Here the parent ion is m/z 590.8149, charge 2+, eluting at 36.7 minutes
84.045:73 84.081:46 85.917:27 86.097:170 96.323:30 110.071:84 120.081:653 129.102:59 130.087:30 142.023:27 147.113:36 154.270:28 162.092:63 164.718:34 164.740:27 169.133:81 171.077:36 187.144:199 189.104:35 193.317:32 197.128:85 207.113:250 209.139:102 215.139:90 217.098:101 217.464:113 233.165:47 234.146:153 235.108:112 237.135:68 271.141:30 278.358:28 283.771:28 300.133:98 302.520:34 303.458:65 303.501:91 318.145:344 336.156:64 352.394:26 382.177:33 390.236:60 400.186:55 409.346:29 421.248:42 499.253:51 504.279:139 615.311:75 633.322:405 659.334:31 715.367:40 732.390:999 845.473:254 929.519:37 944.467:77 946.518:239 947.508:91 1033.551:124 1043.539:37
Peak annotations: 84.045 is imm. E-H2O, 84.081 is imm. K-NH3, 86.097 is imm. L/I, 120.081 is imm. F, 129.102 is y1-H2O, 130.087 is y1-NH3, 147.113 is y1, 187.144 is internal TI-CO, 197.128 is internal TI-H2O, 207.113 is a2, 215.139 is internal TI, 217.098 is b2-H2O, 234.146 is y2, 235.108 is b2, 271.141 is internal NGV, 318.145 is b3-H2O, 336.156 is b3, 390.236 is y4, 400.186 is internal VENG, 504.279 is y5, 615.311 is y6-H2O, 633.322 is y6, 659.334 is b6-H2O, 715.367 is y7-NH3, 732.390 is y7, 845.473 is y8, 946.518 is y9, 1033.551 is y10
Proposed peptide: FSTIVENGVSK
ID confidence: 0.99
Other candidates: none
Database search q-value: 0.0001 | From protein: Serine/threonine-protein kinase polo (polo, P52304) | Protein positions: 544-554 | Protein's organism: Drosophila melanogaster | Observed mass: 1179.615 Da | Residues the ladder does not order: G8-V9

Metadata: The sample was sourced from Drosophila melanogaster. Digestion: trypsin. Acquisition details: instrument Q Exactive HF, fragmentation HCD.